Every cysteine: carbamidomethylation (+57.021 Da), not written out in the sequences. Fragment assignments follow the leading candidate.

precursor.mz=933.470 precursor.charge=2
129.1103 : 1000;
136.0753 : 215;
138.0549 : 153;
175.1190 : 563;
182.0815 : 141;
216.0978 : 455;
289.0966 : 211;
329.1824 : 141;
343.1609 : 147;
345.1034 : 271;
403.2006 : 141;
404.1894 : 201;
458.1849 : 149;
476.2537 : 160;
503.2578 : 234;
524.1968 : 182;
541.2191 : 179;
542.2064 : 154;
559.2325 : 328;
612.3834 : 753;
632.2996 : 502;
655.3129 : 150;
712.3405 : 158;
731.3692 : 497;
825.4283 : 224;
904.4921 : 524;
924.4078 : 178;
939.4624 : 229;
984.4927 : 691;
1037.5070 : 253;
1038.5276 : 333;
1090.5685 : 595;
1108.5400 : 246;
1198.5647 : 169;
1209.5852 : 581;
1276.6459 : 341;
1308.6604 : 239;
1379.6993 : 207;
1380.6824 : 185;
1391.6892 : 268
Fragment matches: y1 = 175.1190 | y8 = 924.4078 | y9 = 1037.5070 | y10 = 1108.5400 | y11 = 1209.5852 | y12 = 1308.6604 | y13 = 1379.6993 | b2 = 216.0978 | b3 = 329.1824
Top hit: SQLSAAVTALNSESNFAR (confidence 99%)
Modifications: none
Elemental formula: C78H128N24O29
From protein: Citrate synthase, mitochondrial (CS, O75390)
Species: Homo sapiens
Measured neutral mass: 1864.925 Da
Stretches of unproven order: S1-Q2, S4-A5, N11-A17

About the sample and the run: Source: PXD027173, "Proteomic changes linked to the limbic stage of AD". The sample derives from Homo sapiens. Recorded for this sample: material: brain tissue, entorhinal cortex; clinical group: Alzheimer's disease (Braak stage III-IV); extract: NAS-d3 chemical acetylation, unenriched peptides (global proteome and acetylome). The digesting enzyme was trypsin. The instrument was Q Exactive HF, and the fragmentation method was HCD.